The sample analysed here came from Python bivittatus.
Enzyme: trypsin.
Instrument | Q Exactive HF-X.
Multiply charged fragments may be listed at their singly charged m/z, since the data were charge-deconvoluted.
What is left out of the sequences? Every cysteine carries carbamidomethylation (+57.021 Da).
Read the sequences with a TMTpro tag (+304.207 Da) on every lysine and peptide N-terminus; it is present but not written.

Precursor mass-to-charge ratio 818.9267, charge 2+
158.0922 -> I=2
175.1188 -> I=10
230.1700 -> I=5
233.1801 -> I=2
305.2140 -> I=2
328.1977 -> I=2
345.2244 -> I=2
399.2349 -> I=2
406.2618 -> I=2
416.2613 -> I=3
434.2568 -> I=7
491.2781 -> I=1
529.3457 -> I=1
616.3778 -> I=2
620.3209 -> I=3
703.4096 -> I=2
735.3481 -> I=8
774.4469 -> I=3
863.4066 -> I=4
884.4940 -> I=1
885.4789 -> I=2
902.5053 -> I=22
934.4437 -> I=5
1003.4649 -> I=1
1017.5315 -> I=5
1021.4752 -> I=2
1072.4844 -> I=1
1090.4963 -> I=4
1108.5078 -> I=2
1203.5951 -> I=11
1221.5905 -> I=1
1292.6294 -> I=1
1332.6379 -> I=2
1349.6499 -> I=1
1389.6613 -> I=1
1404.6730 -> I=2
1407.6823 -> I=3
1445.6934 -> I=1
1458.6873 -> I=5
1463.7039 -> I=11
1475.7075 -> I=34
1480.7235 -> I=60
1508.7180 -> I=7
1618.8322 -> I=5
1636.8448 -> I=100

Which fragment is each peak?
y1-NH3 158.0922, y1 175.1188, whole tag 305.2140, y3-NH3 328.1977, y3 345.2244, y4-NH3 399.2349, a1 406.2618, y4 416.2613, b1 434.2568, b2 491.2781, y5 529.3457, y6 616.3778, b3 620.3209, y7 703.4096, b4 735.3481, y8 774.4469, b5 863.4066, y9-H2O 884.4940, y9-NH3 885.4789, y9 902.5053, b6 934.4437, b7-H2O 1003.4649, y10 1017.5315, b7 1021.4752, b8-H2O 1090.4963, b8 1108.5078, y12 1203.5951, b9 1221.5905, b10 1292.6294, b11 1349.6499, p 1636.8448

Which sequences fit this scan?
EGEDQASSIAGIR
Certainty: almost certain, 99%

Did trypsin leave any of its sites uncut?
No.